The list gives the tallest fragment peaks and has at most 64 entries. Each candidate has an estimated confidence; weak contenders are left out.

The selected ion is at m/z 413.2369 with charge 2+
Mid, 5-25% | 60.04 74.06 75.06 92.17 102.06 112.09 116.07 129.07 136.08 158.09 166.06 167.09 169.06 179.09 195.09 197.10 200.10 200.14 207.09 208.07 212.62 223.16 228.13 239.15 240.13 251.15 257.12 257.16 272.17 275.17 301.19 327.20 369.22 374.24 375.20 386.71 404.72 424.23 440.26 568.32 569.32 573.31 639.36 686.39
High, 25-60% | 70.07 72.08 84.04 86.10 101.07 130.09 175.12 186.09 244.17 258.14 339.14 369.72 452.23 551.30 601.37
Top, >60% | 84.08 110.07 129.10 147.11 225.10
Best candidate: SHNIVQK 90%
Theoretical neutral mass: 824.4505 Da; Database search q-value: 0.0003; Observed mass: 824.459 Da; Order not fixed by the main ion series: none
Annotation: y1-H2O 129.10, b2 225.10, immonium K-NH3 84.08, y1 147.11, immonium H 110.07, y4++ 244.17, immonium V 72.08, immonium L/I 86.10, immonium Q 101.07, y1-NH3 130.09, immonium Q-NH3 84.04, y5 601.37, b3 339.14, b4 452.23, b5 551.30, y6++ 369.72, y2-NH3 258.14, a2 197.10, int. NI 228.13, y2-H2O 257.16, y2 275.17, y3 374.24, a1 60.04, precursor-NH3++ 404.72, a4 424.23, int. NIV 327.20, y5++ 301.19, int. NI-CO 200.14, b2-H2O 207.09

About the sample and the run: Species: Mus musculus. Recorded for this sample: material: brain tryptic digest; dose: 500 ng peptide injected. Digestion enzyme: trypsin. The measurements used Q Exactive as the mass spectrometer and HCD for fragmentation.